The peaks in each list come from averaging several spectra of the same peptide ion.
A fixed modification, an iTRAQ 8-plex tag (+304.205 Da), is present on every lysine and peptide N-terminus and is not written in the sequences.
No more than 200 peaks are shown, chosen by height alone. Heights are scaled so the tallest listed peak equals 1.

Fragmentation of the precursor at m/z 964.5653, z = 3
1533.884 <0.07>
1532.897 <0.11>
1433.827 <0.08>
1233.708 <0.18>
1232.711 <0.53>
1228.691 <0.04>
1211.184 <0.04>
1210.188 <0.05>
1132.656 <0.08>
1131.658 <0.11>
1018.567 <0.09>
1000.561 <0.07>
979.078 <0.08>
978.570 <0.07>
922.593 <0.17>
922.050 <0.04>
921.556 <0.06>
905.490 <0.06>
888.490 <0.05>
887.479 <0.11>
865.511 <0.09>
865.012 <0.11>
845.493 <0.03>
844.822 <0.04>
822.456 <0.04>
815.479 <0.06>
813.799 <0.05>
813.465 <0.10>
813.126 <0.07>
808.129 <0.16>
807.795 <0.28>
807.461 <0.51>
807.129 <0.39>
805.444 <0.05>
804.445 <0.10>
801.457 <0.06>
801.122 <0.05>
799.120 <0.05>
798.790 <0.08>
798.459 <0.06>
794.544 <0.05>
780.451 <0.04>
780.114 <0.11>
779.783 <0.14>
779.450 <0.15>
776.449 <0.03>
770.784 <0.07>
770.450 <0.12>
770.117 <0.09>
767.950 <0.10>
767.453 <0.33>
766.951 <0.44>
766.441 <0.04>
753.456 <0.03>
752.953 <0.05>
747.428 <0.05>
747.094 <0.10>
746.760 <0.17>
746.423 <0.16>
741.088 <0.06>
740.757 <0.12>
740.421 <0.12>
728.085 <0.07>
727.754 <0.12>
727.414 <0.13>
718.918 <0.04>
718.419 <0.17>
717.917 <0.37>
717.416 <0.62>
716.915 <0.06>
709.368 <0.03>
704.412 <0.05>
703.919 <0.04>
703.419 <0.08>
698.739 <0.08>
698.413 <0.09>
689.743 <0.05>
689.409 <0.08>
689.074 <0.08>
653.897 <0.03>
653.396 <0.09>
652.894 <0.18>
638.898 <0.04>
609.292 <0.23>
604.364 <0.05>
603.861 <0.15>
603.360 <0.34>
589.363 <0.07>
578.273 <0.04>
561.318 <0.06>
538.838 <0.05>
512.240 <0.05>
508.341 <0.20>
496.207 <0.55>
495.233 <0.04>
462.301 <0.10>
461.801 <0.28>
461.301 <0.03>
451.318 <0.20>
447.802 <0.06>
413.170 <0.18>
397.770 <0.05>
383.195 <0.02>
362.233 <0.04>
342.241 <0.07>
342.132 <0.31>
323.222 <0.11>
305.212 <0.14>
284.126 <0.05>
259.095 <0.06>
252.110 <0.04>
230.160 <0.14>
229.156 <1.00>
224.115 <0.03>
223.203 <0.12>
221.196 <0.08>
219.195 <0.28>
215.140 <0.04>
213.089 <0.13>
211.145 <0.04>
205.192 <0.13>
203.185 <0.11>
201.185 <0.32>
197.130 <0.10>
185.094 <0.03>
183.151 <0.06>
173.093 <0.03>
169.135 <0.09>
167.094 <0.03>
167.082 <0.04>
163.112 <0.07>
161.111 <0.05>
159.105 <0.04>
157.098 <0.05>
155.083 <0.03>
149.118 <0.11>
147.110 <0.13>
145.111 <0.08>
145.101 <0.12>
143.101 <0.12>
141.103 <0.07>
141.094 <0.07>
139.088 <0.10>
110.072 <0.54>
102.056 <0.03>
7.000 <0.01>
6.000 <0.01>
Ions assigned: 229.156 y2, 717.416 b8^2, 110.072 Imm-H, 766.951 b9^2, 717.917 b8^2 iso1, 603.360 b6^2, 767.453 b9^2 iso1, 461.801 b3^2, 652.894 b7^2, 718.419 b8^2 iso2, 922.593 b3, 603.861 b6^2 iso1, 305.212 cleaved tag, 230.160 y2 iso1, 865.012 b11^2, 1532.897 b9, 767.950 b9^2 iso2, 462.301 b3^2 iso1, 653.396 b7^2 iso1, 865.511 b11^2 iso1, 1433.827 b8, 979.078 b14^2 iso1, 978.570 b14^2, 1533.884 b9 iso1, 342.241 y3, 815.479 b10^2, 921.556 b12^2, 561.318 int. PVIGGH, 284.126 int. PGE, 1210.188 b19-18^2, 538.838 b5^2, 397.770 b2^2, 512.240 int. PGEVE, 794.544 b2, 604.364 b6^2 iso2, 362.233 b1, 211.145 y2-18, 252.110 int. GGH, 718.918 b8^2 iso3, 922.050 b12^2 iso1, 102.056 Imm-E, 653.897 b7^2 iso2, 383.195 int. PGEV
Peptide: GKQPGEVEVPVIGGHSGVTILPL (99%)
Calculated monoisotopic mass: 2890.6742 Da; Matched intensity: 38%; Order not shown by the fragments: P4-G5, H15-I20, P22-L23

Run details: Material from Escherichia coli was analysed. The fragmentation method was HCD.